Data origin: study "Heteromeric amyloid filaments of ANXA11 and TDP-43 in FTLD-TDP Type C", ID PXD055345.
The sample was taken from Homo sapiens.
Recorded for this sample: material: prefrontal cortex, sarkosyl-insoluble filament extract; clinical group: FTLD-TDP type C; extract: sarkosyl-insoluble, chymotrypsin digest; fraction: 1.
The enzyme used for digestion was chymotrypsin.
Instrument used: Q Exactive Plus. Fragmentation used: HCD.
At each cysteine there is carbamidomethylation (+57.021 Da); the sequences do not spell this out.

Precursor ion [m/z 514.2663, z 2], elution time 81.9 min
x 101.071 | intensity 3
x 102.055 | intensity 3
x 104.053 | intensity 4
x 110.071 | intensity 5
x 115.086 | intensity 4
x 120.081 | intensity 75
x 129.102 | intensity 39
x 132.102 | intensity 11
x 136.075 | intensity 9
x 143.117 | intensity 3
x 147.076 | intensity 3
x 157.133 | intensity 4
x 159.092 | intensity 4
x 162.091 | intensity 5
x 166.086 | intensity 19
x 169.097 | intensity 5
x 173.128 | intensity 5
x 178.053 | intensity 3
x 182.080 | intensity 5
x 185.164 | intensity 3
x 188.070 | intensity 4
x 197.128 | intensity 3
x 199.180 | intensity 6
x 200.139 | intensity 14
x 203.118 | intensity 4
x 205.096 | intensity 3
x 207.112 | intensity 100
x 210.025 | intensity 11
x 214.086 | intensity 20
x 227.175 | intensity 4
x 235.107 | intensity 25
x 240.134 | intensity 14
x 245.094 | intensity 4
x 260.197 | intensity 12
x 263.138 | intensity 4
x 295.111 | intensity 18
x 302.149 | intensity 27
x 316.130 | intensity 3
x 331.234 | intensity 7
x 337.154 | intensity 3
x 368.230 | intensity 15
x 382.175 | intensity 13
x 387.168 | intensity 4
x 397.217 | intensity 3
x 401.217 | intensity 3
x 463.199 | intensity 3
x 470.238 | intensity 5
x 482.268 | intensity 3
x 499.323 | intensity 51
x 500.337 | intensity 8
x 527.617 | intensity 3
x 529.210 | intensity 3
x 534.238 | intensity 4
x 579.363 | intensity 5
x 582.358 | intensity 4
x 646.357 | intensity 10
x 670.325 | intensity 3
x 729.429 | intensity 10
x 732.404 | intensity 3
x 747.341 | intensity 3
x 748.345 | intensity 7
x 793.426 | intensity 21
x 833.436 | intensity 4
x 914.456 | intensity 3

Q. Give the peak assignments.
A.
m/z 132.102: y1 +L
m/z 260.197: y2 +K
m/z 331.234: y3 +A
m/z 499.323: y5 +PA
m/z 646.357: y6 +M[Oxidation]
m/z 793.426: y7 +F
m/z 397.217: y7²⁺
m/z 235.107: b2 +SF
m/z 382.175: b3 +F
m/z 529.210: b4 +M[Oxidation]
m/z 582.358: y6-CH4SO
m/z 729.429: y7-CH4SO
m/z 207.112: a2
m/z 482.268: prec-CH4SO²⁺
m/z 169.097: internal PA
m/z 200.139: internal AK
m/z 240.134: internal PAA
m/z 245.094: internal M[Oxidation]P
m/z 295.111: internal FM[Oxidation]
m/z 316.130: internal M[Oxidation]PA
m/z 368.230: internal PAAK
m/z 387.168: internal M[Oxidation]PAA
m/z 463.199: internal FM[Oxidation]PA
m/z 104.053: M immonium
m/z 120.081: F immonium

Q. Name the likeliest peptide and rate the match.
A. SFFM[Oxidation]PAAKL (very strong, 99%)

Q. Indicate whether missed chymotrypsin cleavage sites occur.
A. After F2 and F3; 2 in total.

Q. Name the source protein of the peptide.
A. Ubiquitin-like modifier-activating enzyme 1 (UBA1, P22314), residues 999 to 1007.

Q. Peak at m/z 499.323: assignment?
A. The identity of the m/z 499.323 peak is y5: the last 5 residues (PAAKL), charge 1+.